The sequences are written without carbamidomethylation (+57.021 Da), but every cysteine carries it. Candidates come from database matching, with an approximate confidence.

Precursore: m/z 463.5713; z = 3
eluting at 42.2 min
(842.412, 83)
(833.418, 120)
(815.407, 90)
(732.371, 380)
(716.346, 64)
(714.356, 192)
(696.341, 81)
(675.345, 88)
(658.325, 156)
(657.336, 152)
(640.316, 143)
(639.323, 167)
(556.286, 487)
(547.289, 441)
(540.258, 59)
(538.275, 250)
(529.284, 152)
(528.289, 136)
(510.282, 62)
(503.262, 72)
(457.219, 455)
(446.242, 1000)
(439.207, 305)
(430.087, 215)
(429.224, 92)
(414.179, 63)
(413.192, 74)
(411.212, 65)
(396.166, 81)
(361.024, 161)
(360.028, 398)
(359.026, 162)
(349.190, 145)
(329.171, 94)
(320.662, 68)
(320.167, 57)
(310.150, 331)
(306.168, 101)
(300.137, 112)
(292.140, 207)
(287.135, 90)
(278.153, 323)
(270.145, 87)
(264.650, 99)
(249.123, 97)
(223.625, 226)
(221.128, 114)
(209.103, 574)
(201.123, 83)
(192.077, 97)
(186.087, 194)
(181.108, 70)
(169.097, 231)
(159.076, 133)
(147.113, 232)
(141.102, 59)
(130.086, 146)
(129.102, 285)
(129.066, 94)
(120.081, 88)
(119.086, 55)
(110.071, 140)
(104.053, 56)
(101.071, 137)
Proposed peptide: AHTFVTGQTPAMK
Reliability: 0.99
Modified residues: none; Precursor error: +0.2 ppm; Cleavages seen: 11 of 12; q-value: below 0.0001; Species: Bacillus atrophaeus; Observed mass: 1387.692 Da; Residues whose order the peaks leave open: A1-H2
Fragment matches: 147.113 y1 | 278.153 y2 | 349.190 y3 | 446.242 y4 | 223.625 y4^2 | 547.289 y5 | 675.345 y6 | 732.371 y7 | 833.418 y8 | 209.103 b2 | 310.150 b3 | 457.219 b4 | 556.286 b5 | 657.336 b6 | 329.171 b6^2 | 714.356 b7 | 842.412 b8 | 129.102 y1-18 | 130.086 y1-17 | 529.284 y5-18 | 658.325 y6-17 | 815.407 y8-18 | 292.140 b3-18 | 439.207 b4-18 | 538.275 b5-18 | 639.323 b6-18 | 320.167 b6-18^2 | 696.341 b7-18 | 181.108 a2 | 429.224 a4 | 528.289 a5 | 141.102 PA-28 internal | 159.076 TG internal | 169.097 PA internal | 186.087 GQ internal | 201.123 VT internal | 221.128 TF-28 internal | 249.123 TF internal | 270.145 TPA internal | 287.135 TGQ internal | 300.137 PAM internal | 101.071 imm. Q | 104.053 imm. M | 110.071 imm. H | 120.081 imm. F

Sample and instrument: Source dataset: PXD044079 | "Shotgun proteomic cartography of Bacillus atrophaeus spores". The sample derives from Bacillus atrophaeus ATCC 9372. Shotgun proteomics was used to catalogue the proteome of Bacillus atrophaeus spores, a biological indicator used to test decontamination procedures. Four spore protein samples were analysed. Conditions of this sample: strain: ATCC 9372; material: spores; extract: SDS-PAGE single band, trypsin digest. The digesting enzyme was trypsin. Recorded on Q Exactive HF.